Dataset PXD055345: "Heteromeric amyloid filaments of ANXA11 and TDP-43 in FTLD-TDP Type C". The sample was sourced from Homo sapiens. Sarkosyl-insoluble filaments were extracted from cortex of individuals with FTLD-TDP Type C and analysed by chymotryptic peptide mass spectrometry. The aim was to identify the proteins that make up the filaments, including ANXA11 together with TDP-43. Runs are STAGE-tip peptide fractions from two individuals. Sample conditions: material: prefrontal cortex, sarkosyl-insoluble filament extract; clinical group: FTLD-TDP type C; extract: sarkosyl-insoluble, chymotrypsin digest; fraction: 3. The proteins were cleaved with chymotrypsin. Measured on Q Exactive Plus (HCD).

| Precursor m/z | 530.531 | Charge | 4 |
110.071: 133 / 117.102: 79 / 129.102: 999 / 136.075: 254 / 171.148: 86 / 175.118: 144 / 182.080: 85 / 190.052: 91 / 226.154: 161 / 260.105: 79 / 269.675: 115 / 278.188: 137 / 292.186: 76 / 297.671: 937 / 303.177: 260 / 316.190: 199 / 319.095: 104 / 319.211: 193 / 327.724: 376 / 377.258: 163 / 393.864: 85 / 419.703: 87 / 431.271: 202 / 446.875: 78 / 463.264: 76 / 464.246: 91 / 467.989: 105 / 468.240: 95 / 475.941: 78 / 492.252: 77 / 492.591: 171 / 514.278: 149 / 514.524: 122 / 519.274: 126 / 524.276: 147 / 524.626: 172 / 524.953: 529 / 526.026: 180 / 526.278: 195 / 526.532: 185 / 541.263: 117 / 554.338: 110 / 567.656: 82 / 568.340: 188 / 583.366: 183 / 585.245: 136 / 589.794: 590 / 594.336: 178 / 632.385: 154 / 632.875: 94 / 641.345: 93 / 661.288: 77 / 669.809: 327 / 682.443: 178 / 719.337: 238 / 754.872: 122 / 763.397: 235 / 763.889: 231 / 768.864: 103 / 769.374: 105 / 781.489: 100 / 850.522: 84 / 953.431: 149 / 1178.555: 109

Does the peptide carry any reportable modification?
Yep: carbamidomethylation on C8.

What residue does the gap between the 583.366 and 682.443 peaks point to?
A residue mass of 99.068, that of valine (V), matches the observed gap of 99.077.

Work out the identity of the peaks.
| m/z | ion |
|---|---|
| 136.075 | Y immonium |
| 175.118 | y1 |
| 226.154 | PK internal |
| 260.105 | VC(+57.02) internal |
| 292.186 | b5^2 |
| 297.671 | y4^2 |
| 303.177 | y2 |
| 419.703 | y6^2 |
| 431.271 | y3 |
| 446.875 | y10^3 |
| 526.026 | precursor-18^4 |
| 526.278 | precursor-17^4 |
| 526.532 | precursor-17^4 13C |
| 541.263 | y8^2 |
| 583.366 | b5 |
| 589.794 | y9^2 |
| 594.336 | y4 |
| 661.288 | y10-17^2 |
| 669.809 | y10^2 |
| 682.443 | b6 |
| 719.337 | y11^2 |
| 754.872 | b13-17^2 |
| 763.397 | b13^2 |
| 768.864 | y12^2 |
| 953.431 | y7 |

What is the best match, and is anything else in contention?
QRKAVVVC(+57.02)PKDEDYKQR
How sure: high

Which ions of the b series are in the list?
b5, b6 and b13.

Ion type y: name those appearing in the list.
y1, y2, y3, y4, y6, y7, y8, y9, y10, y11 and y12.

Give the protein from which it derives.
Heterogeneous nuclear ribonucleoprotein U (HNRNPU, Q00839), residues 600 to 616.

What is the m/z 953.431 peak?
The ion observed at m/z 953.431 is y7. It represents the last 7 residues (DEDYKQR), charge 1+.